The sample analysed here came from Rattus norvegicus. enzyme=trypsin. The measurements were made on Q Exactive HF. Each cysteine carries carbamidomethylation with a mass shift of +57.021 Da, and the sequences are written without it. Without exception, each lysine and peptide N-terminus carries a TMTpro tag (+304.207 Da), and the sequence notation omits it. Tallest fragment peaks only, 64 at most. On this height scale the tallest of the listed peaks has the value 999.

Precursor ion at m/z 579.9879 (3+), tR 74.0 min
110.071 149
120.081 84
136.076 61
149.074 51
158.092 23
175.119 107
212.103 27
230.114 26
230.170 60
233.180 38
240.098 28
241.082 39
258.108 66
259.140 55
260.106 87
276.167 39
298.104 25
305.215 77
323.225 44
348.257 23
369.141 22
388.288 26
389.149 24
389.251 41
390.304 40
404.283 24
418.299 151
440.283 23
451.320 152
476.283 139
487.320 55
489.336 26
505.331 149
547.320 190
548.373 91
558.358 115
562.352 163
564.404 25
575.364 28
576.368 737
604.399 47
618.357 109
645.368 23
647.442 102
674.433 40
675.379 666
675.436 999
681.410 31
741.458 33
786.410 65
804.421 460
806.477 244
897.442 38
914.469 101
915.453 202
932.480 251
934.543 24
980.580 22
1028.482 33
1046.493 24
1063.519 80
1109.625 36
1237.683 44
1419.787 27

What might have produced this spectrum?
ISAVMQEGAASLTR - confident, 99%

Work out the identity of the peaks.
{"158.092": "y1-NH3", "175.119": "y1", "212.103": "internal AAS-H2O", "230.114": "internal AAS", "240.098": "internal QE-H2O", "258.108": "internal QE", "259.140": "y2-NH3", "260.106": "internal MQ", "276.167": "y2", "305.215": "cleaved tag", "389.149": "internal MQE", "389.251": "y3", "390.304": "a1", "418.299": "b1", "476.283": "y4", "487.320": "b2-H2O", "505.331": "b2", "547.320": "y5", "548.373": "a3", "558.358": "b3-H2O", "576.368": "b3", "618.357": "y6", "647.442": "a4", "675.379": "y7", "675.436": "b4", "786.410": "y8-H2O", "804.421": "y8", "806.477": "b5", "914.469": "y9-H2O", "915.453": "y9-NH3", "932.480": "y9", "934.543": "b6", "1046.493": "y10-NH3", "1063.519": "y10"}

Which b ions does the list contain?
b1, b2, b3, b4, b5 and b6.